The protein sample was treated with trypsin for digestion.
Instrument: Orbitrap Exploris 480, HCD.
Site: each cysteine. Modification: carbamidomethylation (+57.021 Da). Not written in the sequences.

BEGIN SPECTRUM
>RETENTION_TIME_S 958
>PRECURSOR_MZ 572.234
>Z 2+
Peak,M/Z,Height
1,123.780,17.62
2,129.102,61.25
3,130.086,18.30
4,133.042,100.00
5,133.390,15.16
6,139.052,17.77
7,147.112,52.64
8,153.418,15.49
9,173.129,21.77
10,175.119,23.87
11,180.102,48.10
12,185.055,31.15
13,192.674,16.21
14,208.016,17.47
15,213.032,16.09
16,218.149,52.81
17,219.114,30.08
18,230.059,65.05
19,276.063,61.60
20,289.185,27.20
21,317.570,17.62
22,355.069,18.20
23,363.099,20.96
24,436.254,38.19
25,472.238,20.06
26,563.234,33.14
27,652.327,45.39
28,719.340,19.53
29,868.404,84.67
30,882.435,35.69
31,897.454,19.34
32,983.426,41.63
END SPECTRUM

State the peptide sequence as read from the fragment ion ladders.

With a charge of 2+, the precursor at m/z 572.234 amounts to 1142.453 Da as a neutral molecule.

With water plus a proton (19.018) as the starting point, the y ladder from the C-terminus reads:
y1 147.112: +128.094 = K
y2 218.149: +71.037 = A
y3 289.185: +71.036 = A
y4 436.254: +147.069 = F
y6 652.327: +216.073 = tentatively D + T, or E + S, order unknown
y8 868.404: +216.077 = tentatively D + T, or E + S, order unknown
y9 983.426: +115.022 = D
The gap from the last y ion to the whole peptide (MH+) is 160.03, which corresponds to C(+57.02)

With a proton (1.007) as the starting point, the b ladder from the N-terminus reads:
b2 276.063: +275.056 = tentatively C(+57.02) + D, order unknown
b3 363.099: +87.036 = S

Joining the ladders at b 363.099 and y 652.327: 129.04 = E

Together the steps give CDSE(216.073 Da)FAAK, with each open stretch written as its mass.

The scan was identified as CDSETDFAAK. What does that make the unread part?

TD accounts for the 216.073 gap (calc. 216.075).
Whole peptide: calculated 1142.455 Da, measured 1142.453.

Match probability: 99%
Annotation: 129.10 y1-H2O | 130.09 y1-NH3 | 133.04 a1 | 147.11 y1 | 218.15 y2 | 219.11 internal FA | 276.06 b2 | 289.19 y3 | 363.10 b3 | 436.25 y4 | 652.33 y6 | 868.40 y8 | 983.43 y9